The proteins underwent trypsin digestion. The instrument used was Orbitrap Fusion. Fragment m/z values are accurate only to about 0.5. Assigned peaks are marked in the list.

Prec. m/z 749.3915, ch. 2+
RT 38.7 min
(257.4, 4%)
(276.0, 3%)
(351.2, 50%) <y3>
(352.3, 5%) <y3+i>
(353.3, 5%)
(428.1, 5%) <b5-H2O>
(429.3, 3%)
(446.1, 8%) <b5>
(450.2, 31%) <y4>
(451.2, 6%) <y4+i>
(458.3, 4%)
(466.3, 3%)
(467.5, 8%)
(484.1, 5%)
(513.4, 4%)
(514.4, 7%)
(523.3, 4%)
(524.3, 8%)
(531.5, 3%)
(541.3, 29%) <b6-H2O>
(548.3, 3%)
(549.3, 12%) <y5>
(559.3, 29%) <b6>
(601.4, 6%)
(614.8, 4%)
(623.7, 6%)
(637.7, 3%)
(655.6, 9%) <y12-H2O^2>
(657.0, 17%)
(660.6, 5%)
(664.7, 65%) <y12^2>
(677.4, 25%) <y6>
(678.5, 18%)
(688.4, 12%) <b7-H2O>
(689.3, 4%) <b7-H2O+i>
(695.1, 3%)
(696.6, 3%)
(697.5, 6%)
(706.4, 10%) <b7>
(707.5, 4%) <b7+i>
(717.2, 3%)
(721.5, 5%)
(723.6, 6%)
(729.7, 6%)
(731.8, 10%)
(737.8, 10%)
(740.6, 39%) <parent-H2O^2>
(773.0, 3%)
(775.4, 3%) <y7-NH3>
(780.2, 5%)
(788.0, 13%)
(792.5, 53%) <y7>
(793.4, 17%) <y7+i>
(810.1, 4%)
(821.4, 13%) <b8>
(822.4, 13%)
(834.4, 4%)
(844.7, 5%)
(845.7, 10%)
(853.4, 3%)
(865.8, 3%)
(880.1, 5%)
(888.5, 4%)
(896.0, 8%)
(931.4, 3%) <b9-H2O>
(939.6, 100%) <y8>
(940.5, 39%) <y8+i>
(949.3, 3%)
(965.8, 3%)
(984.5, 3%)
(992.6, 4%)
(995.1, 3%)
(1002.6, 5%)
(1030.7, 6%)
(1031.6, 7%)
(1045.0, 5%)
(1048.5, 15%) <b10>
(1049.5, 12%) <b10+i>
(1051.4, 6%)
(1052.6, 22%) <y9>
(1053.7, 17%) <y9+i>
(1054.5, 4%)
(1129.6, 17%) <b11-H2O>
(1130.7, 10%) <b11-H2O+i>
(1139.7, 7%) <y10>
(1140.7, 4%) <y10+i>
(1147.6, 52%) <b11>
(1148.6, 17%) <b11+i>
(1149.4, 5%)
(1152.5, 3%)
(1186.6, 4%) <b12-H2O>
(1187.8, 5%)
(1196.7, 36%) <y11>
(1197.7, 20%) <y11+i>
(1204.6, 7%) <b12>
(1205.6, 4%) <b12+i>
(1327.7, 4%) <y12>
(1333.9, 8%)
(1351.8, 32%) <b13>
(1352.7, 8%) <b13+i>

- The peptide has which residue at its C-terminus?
  Lysine, symbol K.

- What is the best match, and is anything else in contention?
  GLMGSLFDQVVGFK
Confidence: firm